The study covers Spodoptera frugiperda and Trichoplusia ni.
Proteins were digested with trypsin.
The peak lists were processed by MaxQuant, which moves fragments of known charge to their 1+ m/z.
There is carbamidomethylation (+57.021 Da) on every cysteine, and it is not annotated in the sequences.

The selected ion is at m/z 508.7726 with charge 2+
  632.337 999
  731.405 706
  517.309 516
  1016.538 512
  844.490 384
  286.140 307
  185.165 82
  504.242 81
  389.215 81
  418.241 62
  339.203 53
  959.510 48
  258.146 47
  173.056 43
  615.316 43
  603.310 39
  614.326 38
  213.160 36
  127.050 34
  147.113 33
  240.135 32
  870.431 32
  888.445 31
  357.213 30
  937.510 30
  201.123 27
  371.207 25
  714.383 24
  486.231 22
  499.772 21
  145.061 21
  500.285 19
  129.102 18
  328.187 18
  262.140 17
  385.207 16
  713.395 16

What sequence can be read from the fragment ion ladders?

The 2+ precursor at m/z 508.7726 corresponds to a neutral mass of 1015.531 Da.

From the C-terminus, the y series, with water plus one proton (19.018) as its origin:
y1 147.113: +128.095 = K
y2 262.140: +115.027 = D
y3 418.241: +156.101 = R
y4 517.309: +99.068 = V
y5 632.337: +115.028 = D
y6 731.405: +99.068 = V
y7 844.490: +113.085 = L/I
y8 959.510: +115.020 = D
Delta (MH+ - last y): 57.03 = G

b ions in order from the N-terminus, measured from a proton (1.007):
b2 173.056: +172.049 = a gap that may be D + G (this step gives no order)
b3 286.140: +113.084 = L/I
b4 385.207: +99.067 = V
b? 870.431: +485.224 = a gap (residues unknown)
MH+ minus water minus the last b ion: 128.10 = K

The peptide assignment is GDLVDVRDK, for which the calculated mass is 1015.530 Da. The mass differences alone cannot distinguish L from I.

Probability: 0.99
Annotated peaks:
- 129.102: y1-H2O
- 145.061: a2
- 147.113: y1
- 173.056: b2
- 185.165: int(LV-CO)
- 213.160: int(LV)
- 258.146: a3
- 262.140: y2
- 286.140: b3
- 328.187: int(DLV)
- 357.213: a4
- 371.207: int(DVR)
- 385.207: b4
- 418.241: y3
- 486.231: int(DVRD)
- 499.772: parent-H2O^2
- 500.285: y4-NH3
- 517.309: y4
- 614.326: y5-H2O
- 615.316: y5-NH3
- 632.337: y5
- 713.395: y6-H2O
- 714.383: y6-NH3
- 731.405: y6
- 844.490: y7
- 870.431: b8
- 959.510: y8
- 1016.538: parent